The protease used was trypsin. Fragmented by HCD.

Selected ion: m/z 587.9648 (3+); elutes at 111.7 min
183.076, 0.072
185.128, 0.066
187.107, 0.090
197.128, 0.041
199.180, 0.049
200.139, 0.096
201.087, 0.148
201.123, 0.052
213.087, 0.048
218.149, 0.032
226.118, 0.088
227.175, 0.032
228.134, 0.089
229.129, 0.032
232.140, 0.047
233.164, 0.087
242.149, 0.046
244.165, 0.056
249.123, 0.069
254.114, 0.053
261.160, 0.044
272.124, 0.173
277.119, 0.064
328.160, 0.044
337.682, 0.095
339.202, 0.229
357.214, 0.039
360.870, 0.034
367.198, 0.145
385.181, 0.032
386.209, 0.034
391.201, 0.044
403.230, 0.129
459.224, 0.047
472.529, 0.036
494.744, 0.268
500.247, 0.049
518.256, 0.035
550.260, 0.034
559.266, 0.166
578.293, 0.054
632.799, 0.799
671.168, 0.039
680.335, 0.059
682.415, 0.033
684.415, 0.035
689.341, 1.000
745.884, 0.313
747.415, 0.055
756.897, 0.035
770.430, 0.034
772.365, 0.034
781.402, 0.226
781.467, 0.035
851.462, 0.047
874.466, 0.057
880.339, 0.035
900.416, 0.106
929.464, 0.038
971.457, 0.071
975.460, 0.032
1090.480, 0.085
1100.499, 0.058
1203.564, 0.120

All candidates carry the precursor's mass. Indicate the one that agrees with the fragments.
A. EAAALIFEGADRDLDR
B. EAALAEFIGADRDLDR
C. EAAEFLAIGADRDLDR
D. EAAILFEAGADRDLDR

Choose D, EAAILFEAGADRDLDR.

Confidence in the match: very strong, 99%
Ions assigned: 403.230 y3+; 518.256 y4+; 337.682 y5++; 459.224 y8++; 494.744 y9++; 559.266 y10++; 632.799 y11++; 689.341 y12++; 745.884 y13++; 781.402 y14++; 201.087 b2+; 272.124 b3+; 680.335 b13++; 500.247 y4-H2O+; 772.365 y6-NH3+; 900.416 y8-NH3+; 971.457 y9-NH3+; 1100.499 y10-NH3+; 550.260 y10-H2O++; 183.076 b2-H2O+; 254.114 b3-H2O+; 367.198 b4-H2O+; 185.128 internal AI; 199.180 internal IL-CO; 227.175 internal IL; 233.164 internal LF-CO; 249.123 internal FE-CO; 261.160 internal LF; 277.119 internal FE